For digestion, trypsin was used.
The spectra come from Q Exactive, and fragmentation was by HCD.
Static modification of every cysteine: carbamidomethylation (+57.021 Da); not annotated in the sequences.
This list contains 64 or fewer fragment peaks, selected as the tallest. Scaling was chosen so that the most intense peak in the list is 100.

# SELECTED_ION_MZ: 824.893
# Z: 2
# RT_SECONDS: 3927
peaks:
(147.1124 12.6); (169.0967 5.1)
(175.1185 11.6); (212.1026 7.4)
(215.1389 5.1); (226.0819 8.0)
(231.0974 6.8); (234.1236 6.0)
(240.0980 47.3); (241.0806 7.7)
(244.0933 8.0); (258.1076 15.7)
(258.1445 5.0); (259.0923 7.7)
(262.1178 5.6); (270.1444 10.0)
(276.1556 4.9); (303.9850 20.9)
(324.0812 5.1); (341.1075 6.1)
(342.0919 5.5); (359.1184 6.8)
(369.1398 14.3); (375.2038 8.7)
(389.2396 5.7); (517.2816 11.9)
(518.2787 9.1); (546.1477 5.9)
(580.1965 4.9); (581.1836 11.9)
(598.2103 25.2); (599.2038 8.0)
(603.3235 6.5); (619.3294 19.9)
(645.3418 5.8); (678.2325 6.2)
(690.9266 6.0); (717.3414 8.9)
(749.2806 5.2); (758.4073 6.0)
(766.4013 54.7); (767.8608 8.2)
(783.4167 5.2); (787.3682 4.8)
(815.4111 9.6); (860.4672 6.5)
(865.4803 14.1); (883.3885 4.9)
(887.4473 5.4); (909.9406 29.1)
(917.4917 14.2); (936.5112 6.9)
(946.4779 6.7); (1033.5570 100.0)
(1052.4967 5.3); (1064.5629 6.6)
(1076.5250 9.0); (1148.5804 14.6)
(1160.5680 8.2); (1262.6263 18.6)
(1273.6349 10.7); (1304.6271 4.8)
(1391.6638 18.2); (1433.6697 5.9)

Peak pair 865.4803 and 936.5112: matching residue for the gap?
The separation is 71.0309, consistent with alanine (A) at residue mass 71.0371.

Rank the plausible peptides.
EQENDPAVFTELEK
Match confidence: confident

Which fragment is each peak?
[(1033.5570, "y9+"), (766.4013, "y6+"), (240.0980, "b2-H2O+"), (598.2103, "b5-H2O+"), (619.3294, "y5+"), (1262.6263, "y11+"), (1391.6638, "y12+"), (258.1076, "b2+"), (1148.5804, "y10+"), (369.1398, "b3-H2O+"), (865.4803, "y7+"), (147.1124, "y1+"), (517.2816, "y9++"), (518.2787, "y4+"), (226.0819, "internal-EN-H2O"), (599.2038, "b5-NH3+"), (244.0933, "internal-EN"), (241.0806, "b2-NH3+"), (936.5112, "y8+"), (359.1184, "internal-END"), (231.0974, "internal-TE"), (341.1075, "internal-END-H2O"), (389.2396, "y3+"), (169.0967, "internal-PA"), (258.1445, "y2-H2O+"), (883.3885, "b8+"), (276.1556, "y2+")]

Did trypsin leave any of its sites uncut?
No missed cleavages.

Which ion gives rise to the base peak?
m/z 1033.5570, ion y9+, the last 9 residues (PAVFTELEK), charge 1+.

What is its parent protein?
Sentrin-specific protease 7 (SENP7, A7MBJ2), residues 327 to 340.